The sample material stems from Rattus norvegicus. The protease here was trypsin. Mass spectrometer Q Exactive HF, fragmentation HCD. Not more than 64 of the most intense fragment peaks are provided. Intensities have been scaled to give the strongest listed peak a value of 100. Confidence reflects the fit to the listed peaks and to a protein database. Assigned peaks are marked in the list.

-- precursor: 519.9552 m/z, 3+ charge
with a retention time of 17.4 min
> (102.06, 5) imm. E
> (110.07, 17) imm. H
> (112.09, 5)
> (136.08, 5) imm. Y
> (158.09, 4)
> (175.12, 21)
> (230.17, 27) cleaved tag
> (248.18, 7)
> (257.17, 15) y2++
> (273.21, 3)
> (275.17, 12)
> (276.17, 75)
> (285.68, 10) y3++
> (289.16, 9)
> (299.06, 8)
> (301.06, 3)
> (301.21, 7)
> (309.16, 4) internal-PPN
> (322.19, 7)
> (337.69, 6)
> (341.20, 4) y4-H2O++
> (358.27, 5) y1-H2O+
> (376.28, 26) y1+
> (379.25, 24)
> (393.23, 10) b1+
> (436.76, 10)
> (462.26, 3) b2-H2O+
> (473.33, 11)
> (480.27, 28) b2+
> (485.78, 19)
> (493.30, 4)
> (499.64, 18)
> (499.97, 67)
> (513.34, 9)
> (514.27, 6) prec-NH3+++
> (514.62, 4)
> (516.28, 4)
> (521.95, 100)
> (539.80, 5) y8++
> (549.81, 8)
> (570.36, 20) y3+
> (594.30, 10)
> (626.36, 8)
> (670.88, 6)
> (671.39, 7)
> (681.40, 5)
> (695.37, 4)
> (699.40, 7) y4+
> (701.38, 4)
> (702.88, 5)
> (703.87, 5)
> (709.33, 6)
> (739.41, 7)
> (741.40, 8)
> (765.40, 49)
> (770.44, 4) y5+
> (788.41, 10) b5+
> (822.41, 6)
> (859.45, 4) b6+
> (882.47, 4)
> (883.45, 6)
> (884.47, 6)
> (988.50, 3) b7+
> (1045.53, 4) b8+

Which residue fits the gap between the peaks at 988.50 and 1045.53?
With a residue mass of 57.02, glycine (G) matches the gap of 57.03.

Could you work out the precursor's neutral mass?
From (m/z − 1.00728) × 3 we get 1556.844 Da.

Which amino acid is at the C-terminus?
K, lysine.

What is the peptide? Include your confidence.
[TMT6plex]-YSPPNAEGHK[TMT6plex]
Confidence: firm
Next best: n/a